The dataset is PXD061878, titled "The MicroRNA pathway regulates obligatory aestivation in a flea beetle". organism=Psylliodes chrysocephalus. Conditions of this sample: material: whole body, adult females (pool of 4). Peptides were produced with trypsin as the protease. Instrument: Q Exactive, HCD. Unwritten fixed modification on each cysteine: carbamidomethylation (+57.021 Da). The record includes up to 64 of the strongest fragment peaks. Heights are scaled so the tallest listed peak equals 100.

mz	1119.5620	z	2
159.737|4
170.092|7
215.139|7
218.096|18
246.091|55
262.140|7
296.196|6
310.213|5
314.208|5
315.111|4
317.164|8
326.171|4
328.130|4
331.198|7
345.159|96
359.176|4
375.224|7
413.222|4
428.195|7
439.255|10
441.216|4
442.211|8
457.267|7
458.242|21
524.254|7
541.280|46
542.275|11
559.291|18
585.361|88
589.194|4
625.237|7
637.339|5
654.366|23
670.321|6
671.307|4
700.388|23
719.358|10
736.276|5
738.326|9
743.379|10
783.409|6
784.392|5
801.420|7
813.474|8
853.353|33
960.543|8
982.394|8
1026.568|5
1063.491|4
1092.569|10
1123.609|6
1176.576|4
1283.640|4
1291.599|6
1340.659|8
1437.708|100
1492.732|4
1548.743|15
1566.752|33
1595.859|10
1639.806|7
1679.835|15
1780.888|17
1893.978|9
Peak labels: y2 +DK 262.140, y3 +L 375.224, y5 +PL 585.361, y6 +D 700.388, y7 +I 813.474, y8 +F 960.543, y9 +Y 1123.609, y10 +C 1283.640, y11 +G 1340.659, y12 +P 1437.708, y12^2 719.358, y13 +E 1566.752, y14 +I 1679.835, y15 +T 1780.888, y16 +L 1893.978, b2 +NM 246.091, b3 +V 345.159, b4 +L 458.242, b5 +T 559.291, b7 +IE 801.420, y13-H2O 1548.743, b3-NH3 328.130, b4-NH3 441.216, b5-H2O 541.280, b6-H2O 654.366, b7-H2O 783.409, b7-NH3 784.392, a2 218.096, a3 317.164, int. LT 215.139, int. VLT-H2O 296.196, int. VLT 314.208, int. PGC 315.111, int. IDP 326.171, int. IDPL 439.255, int. LTIE 457.267, int. PGCYFI 738.326
Candidate: NMVLTIEPGCYFIDPLLDK (0.99)
Modifications: only the fixed ones
Theoretical neutral mass: 2237.1112 Da
Bond coverage: 15 of 18
Species: Psylliodes chrysocephalus
Measured neutral mass: 2237.109 Da
Order taken from the database: N1-M2, P15-L16, D18-K19